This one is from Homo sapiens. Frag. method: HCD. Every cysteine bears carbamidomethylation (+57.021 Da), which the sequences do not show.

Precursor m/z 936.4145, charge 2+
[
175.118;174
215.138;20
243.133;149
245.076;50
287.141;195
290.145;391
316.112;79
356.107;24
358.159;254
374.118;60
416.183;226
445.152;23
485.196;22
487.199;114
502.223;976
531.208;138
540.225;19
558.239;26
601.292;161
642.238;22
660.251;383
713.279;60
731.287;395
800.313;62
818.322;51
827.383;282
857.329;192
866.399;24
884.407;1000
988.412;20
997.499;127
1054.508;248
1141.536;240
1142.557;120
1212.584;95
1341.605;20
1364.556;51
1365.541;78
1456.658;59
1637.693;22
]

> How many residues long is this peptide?
17 residues.

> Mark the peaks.
y1: 175.118
internal-LE-CO: 215.138
internal-LE: 243.133
internal-ED: 245.076
b2: 287.141
y2: 290.145
internal-DEA: 316.112
internal-EDE-H2O: 356.107
internal-LED: 358.159
internal-EDE: 374.118
b3: 416.183
internal-EDEA: 445.152
y4-NH3: 485.196
internal-LEDE: 487.199
y4: 502.223
b4: 531.208
y5: 601.292
b5-H2O: 642.238
b5: 660.251
b6-H2O: 713.279
b6: 731.287
b7-H2O: 800.313
b7: 818.322
y7: 827.383
b8-H2O: 857.329
y8-H2O: 866.399
y8: 884.407
b9: 988.412
y9: 997.499
y10: 1054.508
y11: 1141.536
y12: 1212.584
y13: 1341.605
y14: 1456.658

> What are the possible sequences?
1. [+42.0106]-MLEDEASGIGPEVPDDR [99%]